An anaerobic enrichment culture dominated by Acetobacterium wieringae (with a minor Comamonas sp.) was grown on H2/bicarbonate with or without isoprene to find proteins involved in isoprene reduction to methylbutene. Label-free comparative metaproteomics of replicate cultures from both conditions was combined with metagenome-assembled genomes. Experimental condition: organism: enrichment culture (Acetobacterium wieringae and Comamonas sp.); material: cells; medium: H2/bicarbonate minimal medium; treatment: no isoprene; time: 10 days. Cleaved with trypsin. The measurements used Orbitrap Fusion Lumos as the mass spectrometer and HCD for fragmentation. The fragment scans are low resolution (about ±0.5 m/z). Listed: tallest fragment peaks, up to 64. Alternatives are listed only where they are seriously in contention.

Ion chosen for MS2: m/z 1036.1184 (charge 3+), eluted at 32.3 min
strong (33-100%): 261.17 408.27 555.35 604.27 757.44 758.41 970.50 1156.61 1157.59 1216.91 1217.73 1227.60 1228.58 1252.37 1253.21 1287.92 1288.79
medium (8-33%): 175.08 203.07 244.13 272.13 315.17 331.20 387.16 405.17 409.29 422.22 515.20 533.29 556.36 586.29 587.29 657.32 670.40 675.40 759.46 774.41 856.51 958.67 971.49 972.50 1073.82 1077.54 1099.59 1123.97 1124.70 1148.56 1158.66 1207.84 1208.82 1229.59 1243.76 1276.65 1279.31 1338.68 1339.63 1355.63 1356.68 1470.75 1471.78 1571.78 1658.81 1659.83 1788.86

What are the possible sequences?
DSSDQAAGQTTEKESTDQAGENVSDFFNK
P(correct): 99%

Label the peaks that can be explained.
m/z 175.08: a2
m/z 203.07: b2
m/z 261.17: y2
m/z 272.13: b3-H2O
m/z 387.16: b4-H2O
m/z 405.17: b4
m/z 408.27: y3
m/z 515.20: b5-H2O
m/z 533.29: b5
m/z 555.35: y4
m/z 556.36: y4 isotope
m/z 586.29: b6-H2O
m/z 604.27: b6
m/z 657.32: b7-H2O
m/z 670.40: y5
m/z 675.40: b7
m/z 757.44: y6
m/z 758.41: y6 isotope
m/z 856.51: y7
m/z 958.67: y17++
m/z 970.50: y8
m/z 971.49: y8 isotope
m/z 1073.82: y19++
m/z 1099.59: y9
m/z 1123.97: y20++
m/z 1156.61: y10
m/z 1157.59: y10 isotope
m/z 1207.84: y22-H2O++
m/z 1216.91: y22++
m/z 1227.60: y11
m/z 1228.58: y11 isotope
m/z 1252.37: y23++
m/z 1276.65: b25++
m/z 1287.92: y24++
m/z 1338.68: y12-NH3
m/z 1339.63: y12-NH3 isotope
m/z 1355.63: y12
m/z 1356.68: y12 isotope
m/z 1470.75: y13
m/z 1471.78: y13 isotope
m/z 1571.78: y14
m/z 1658.81: y15
m/z 1659.83: y15 isotope

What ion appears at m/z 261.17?
The peak at m/z 261.17 comes from y2, that is, the last 2 residues (NK), charge 1+.

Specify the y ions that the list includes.
y2, y3, y4, y5, y6, y7, y8, y9, y10, y11, y12, y13, y14, y15, y17, y19, y20, y22, y23 and y24.

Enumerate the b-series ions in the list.
b2, b4, b5, b6, b7 and b25.

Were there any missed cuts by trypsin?
The chain stayed uncut after K13, which makes 1.